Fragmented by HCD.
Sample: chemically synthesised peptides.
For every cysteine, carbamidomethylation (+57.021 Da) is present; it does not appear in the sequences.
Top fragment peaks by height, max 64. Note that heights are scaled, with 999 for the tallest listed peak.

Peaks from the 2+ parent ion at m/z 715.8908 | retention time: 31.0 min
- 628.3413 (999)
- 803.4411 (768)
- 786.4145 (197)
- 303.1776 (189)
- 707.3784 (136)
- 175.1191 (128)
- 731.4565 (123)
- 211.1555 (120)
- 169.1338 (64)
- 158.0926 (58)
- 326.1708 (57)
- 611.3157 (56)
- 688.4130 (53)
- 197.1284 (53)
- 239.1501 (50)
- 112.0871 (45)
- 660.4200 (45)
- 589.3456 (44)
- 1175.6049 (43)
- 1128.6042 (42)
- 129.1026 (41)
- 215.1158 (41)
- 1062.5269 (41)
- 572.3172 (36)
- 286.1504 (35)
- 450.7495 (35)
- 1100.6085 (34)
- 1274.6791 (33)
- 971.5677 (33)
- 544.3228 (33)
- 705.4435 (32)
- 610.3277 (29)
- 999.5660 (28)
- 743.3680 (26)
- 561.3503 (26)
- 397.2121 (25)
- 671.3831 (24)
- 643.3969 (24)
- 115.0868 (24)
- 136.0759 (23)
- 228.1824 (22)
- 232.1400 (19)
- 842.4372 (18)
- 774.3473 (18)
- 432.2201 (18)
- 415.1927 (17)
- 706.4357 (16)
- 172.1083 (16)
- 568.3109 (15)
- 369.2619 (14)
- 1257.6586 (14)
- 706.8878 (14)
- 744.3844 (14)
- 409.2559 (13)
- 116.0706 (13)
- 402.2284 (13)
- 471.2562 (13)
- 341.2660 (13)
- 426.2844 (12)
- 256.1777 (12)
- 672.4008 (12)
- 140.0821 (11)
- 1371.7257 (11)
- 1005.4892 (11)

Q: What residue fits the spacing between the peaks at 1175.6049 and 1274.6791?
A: The difference is 99.0742, which corresponds to valine (V), residue mass 99.0684.

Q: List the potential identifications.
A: RVLGYVDPVEAGR, probability 0.99

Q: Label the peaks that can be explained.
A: immonium R-NH3 = 112.09 | immonium Y = 136.08 | y1-NH3 = 158.09 | internal PV-CO = 169.13 | y1 = 175.12 | internal PV = 197.13 | y2-NH3 = 215.12 | a2 = 228.18 | y2 = 232.14 | b2-NH3 = 239.15 | b2 = 256.18 | y3-NH3 = 286.15 | y3 = 303.18 | internal PVE = 326.17 | a3 = 341.27 | b3 = 369.26 | b7(2+) = 402.23 | b4-NH3 = 409.26 | y4-NH3 = 415.19 | b4 = 426.28 | y4 = 432.22 | b8(2+) = 450.75 | a5 = 561.35 | b5-NH3 = 572.32 | b5 = 589.35 | y6-H2O = 610.33 | y6-NH3 = 611.32 | y6 = 628.34 | a6 = 660.42 | b6-NH3 = 671.38 | b6 = 688.41 | parent-H2O(2+) = 706.89 | parent-NH3(2+) = 707.38 | y7 = 743.37 | b7-NH3 = 786.41 | b7 = 803.44 | y8 = 842.44 | a9 = 971.57 | b9 = 999.57 | y9 = 1005.49 | y10 = 1062.53 | a10 = 1100.61 | b10 = 1128.60 | y11 = 1175.60 | y12-NH3 = 1257.66 | y12 = 1274.68

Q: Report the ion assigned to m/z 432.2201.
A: m/z 432.2201: y4, the last 4 residues (EAGR), charge 1+.

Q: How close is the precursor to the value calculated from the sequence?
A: The theoretical m/z is 715.8912, which gives an error of -0.5 ppm.

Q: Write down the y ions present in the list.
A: y1, y2, y3, y4, y6, y7, y8, y9, y10, y11 and y12.